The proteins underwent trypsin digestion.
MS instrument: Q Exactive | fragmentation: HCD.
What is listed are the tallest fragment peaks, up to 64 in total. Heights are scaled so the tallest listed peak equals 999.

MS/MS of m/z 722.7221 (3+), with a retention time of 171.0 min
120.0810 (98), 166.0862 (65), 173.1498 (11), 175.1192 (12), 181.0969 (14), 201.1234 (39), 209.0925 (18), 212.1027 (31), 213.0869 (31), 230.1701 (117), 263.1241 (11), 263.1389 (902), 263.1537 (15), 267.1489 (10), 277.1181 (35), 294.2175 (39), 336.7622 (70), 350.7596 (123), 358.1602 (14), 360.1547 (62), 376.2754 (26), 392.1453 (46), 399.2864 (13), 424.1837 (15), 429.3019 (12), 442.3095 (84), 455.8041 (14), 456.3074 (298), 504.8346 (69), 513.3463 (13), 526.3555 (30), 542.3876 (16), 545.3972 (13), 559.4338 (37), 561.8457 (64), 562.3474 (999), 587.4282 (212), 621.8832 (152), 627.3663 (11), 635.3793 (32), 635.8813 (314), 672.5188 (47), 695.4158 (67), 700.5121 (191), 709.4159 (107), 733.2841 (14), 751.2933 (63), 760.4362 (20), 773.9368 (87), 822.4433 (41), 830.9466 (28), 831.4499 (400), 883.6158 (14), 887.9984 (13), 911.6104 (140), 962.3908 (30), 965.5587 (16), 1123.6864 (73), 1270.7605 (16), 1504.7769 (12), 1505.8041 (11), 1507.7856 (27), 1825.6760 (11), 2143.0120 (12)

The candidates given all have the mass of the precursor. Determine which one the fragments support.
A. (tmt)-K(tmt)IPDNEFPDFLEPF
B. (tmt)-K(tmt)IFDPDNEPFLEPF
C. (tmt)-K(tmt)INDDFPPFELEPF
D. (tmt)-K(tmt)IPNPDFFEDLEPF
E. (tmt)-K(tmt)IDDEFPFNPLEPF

It's D: (tmt)-K(tmt)IPNPDFFEDLEPF. The matched b and y ions number 9 for A, 8 for B, 8 for C, 18 for D and 8 for E.

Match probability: 99%
Fragment annotation:
y1: 166.0862
y2: 263.1389
b1: 587.4282
b1^2+: 294.2175
b2: 700.5121
b2^2+: 350.7596
b3^2+: 399.2864
b4: 911.6104
b4^2+: 456.3074
b5^2+: 504.8346
b6: 1123.6864
b6^2+: 562.3474
b7: 1270.7605
b7^2+: 635.8813
b8^2+: 709.4159
b9^2+: 773.9368
b10^2+: 831.4499
b11^2+: 887.9984
b7-NH3^2+: 627.3663
b10-H2O^2+: 822.4433
a1: 559.4338
a2: 672.5188
a4: 883.6158
internal-PN: 212.1027
internal-PD: 213.0869
internal-FE: 277.1181
internal-EDL: 358.1602
internal-PDF: 360.1547
internal-FED: 392.1453
internal-FFE: 424.1837
internal-PDFFED: 751.2933
Imm-F: 120.0810
intact tag: 230.1701